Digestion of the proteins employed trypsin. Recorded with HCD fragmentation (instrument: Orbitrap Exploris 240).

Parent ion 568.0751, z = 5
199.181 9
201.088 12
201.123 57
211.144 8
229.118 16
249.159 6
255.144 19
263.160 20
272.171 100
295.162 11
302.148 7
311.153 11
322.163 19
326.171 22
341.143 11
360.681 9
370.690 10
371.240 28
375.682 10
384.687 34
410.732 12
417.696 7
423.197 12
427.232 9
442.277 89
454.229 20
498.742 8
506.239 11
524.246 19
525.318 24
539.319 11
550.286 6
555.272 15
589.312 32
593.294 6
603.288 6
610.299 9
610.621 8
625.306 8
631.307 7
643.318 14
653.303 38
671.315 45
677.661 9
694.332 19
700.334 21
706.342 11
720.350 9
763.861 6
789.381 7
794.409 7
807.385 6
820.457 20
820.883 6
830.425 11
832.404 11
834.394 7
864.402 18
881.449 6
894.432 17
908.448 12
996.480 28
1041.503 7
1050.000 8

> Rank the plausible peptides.
GDIHTFPLDLSNSAHHSLSSMM[+15.9949]AVPR
Confidence in the match: 95%

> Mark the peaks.
201.123 = LS internal, 211.144 = PL internal, 229.118 = DI internal, 255.144 = y2-NH3, 263.160 = y5-CH4SO++, 272.171 = y2, 295.162 = y5++, 326.171 = PLD internal, 360.681 = y6++, 371.240 = y3, 375.682 = b7-H2O++, 384.687 = b7++, 423.197 = b4, 442.277 = y4, 498.742 = b9++, 506.239 = b5-H2O, 524.246 = b5, 525.318 = y5-CH4SO, 555.272 = parent-CH4SO^5, 589.312 = y5, 610.621 = b17+++, 643.318 = a6, 653.303 = b6-H2O, 671.315 = b6, 706.342 = b20+++, 720.350 = y6, 763.861 = y14++, 789.381 = y7-H2O, 807.385 = y7, 820.883 = y15++, 832.404 = y16-CH4SO++, 864.402 = y16++, 881.449 = b8, 996.480 = b9, 1050.000 = b20-H2O++

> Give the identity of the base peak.
m/z 272.171 corresponds to y2, i.e. the last 2 residues (PR), charge 1+.